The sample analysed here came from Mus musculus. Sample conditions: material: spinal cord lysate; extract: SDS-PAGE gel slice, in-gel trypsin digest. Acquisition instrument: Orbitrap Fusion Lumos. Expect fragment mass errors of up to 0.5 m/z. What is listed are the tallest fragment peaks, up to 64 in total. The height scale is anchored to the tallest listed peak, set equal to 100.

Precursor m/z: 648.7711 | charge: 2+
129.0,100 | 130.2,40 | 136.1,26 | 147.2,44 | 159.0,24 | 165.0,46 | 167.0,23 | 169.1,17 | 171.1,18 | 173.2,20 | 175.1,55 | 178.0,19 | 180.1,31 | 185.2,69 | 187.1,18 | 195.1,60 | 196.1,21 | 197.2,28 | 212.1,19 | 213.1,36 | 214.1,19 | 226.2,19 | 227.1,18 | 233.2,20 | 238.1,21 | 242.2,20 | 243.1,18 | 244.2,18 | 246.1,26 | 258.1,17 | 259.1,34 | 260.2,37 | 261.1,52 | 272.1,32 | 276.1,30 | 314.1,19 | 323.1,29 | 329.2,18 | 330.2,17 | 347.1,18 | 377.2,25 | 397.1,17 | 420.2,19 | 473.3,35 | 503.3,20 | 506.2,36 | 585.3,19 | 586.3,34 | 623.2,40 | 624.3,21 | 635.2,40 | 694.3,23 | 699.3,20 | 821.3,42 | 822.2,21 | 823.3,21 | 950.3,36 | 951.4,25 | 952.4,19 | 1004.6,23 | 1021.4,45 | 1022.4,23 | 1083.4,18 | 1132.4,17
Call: M(ox)QAEWEEMAR
Confidence in the match: confident
Elemental formula: C53H81N15O19S2
Monoisotopic mass: 1295.5275 Da
Error: +0.1 ppm
Explained intensity: 29%
Source protein: PEX5-related protein (Pex5l, Q8C437)
Neutral mass: 1295.528 Da
Peak identities:
175.1 y1
1021.4 y8
821.3 y6
635.2 y5
950.3 y7
506.2 y4
259.1 b2-NH3
276.1 b2
246.1 y2
377.2 y3
951.4 y7 M+1
159.0 imm. W
1022.4 y8 M+1
822.2 y6 M+1
329.2 b3-H2O
347.1 b3
258.1 b2-H2O
1132.4 y9-NH3